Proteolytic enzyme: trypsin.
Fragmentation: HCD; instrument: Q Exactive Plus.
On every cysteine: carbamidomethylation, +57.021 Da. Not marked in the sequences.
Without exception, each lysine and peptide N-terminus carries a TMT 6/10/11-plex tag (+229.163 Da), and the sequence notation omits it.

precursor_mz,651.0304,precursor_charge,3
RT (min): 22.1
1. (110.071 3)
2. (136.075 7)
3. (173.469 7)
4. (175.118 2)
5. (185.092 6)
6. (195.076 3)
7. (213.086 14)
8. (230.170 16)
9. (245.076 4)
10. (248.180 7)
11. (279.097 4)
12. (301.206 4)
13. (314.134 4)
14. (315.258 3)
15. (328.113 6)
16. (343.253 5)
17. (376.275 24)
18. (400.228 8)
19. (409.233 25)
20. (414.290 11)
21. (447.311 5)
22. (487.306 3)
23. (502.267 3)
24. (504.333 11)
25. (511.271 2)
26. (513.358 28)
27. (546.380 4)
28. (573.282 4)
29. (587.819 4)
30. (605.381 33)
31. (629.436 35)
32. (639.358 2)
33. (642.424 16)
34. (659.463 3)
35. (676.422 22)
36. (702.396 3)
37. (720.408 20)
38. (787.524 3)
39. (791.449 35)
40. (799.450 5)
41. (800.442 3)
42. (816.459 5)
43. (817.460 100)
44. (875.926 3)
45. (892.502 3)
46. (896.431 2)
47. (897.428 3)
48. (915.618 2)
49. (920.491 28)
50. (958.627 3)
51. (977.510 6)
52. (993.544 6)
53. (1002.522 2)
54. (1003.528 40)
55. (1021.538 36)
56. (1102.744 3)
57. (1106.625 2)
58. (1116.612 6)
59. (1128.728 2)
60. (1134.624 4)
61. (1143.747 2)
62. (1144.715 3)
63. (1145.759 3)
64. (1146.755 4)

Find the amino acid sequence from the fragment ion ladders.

With a charge of 3+, the precursor at m/z 651.0304 amounts to 1950.069 Da as a neutral molecule.

Reading the y ions from the C-terminus, with water plus a proton (19.018) as the start:
y1 376.275: +357.257 = K(+229.16)
y2 504.333: +128.058 = Q
y3 605.381: +101.048 = T
y4 720.408: +115.027 = D
y5 817.460: +97.052 = P
How far from the last y ion to MH+? 1133.62 = an unassigned stretch

The b-ion series, read from the N-terminus, with a start of 1.007 (one proton):
b1 301.206: +300.199 = A with the terminal +229.16
b2 414.290: +113.084 = L/I
b3 513.358: +99.068 = V
b4 676.422: +163.064 = Y
b5 791.449: +115.027 = D
b6 920.491: +129.042 = E
b7 1021.538: +101.047 = T
b8 1134.624: +113.086 = L/I

The spectrum matches AIVYDETIPDTQK, whose calculated mass is 1950.072 Da. The steps do not tell L from I, so the letters chosen there are not shown by the ladders.

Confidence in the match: almost certain, 99%
Peaks accounted for: 136.075 is imm(Y), 185.092 is PD-CO internal, 213.086 is PD internal, 230.170 is cleaved tag, 245.076 is DE internal, 279.097 is YD internal, 301.206 is b1, 314.134 is PDT internal, 376.275 is y1, 400.228 is y5-H2O++, 409.233 is y5++, 414.290 is b2, 487.306 is y2-NH3, 504.333 is y2, 513.358 is b3, 605.381 is y3, 676.422 is b4, 702.396 is y4-H2O, 720.408 is y4, 791.449 is b5, 799.450 is y5-H2O, 817.460 is y5, 892.502 is a6, 920.491 is b6, 993.544 is a7, 1003.528 is b7-H2O, 1021.538 is b7, 1106.625 is a8, 1116.612 is b8-H2O, 1134.624 is b8